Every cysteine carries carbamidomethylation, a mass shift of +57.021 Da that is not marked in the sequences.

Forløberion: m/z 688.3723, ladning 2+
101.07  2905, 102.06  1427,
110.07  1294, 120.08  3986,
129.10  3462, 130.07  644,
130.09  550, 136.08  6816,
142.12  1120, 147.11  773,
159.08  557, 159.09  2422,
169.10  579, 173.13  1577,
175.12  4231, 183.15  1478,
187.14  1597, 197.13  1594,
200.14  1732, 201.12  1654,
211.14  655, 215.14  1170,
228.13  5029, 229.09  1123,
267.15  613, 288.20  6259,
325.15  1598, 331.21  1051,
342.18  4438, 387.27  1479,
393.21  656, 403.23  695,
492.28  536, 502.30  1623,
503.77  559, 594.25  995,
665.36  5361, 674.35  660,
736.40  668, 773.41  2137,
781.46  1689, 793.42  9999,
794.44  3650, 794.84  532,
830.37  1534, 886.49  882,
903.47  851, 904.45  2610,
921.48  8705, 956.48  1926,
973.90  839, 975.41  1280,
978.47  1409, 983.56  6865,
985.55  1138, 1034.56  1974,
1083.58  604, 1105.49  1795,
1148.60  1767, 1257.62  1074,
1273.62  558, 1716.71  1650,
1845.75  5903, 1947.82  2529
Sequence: LNNLQGAYDIVR - 0.99
Molecular formula: C60H98N18O19 | Calculated monoisotopic mass: 1374.7256 Da | Precursor mass error: +3.3 ppm | Intensity explained: 45% | Protein match: WD repeat-containing protein 19 (Tb11.03.0880, Q387M5) | Protein positions: 941-952 | Species: Trypanosoma brucei | Order taken from the database: L1-N2, I10-V11
Peaks accounted for: [(793.42, "y7"), (921.48, "y8"), (136.08, "immonium Y"), (665.36, "y5"), (228.13, "b2"), (342.18, "b3"), (175.12, "y1"), (101.07, "immonium Q"), (904.45, "y8-NH3"), (1034.56, "y9"), (1148.60, "y10"), (200.14, "a2"), (502.30, "y4"), (325.15, "b3-NH3"), (387.27, "y3"), (229.09, "int(NN)"), (903.47, "y8-H2O"), (736.40, "y6")]

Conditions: Organism of origin: Trypanosoma brucei. Sample conditions: material: cells; time: bloodstream form. Protease used: trypsin. Data were collected on Q Exactive. Fragment m/z values are singly charged equivalents where a charge could be assigned, and as recorded otherwise.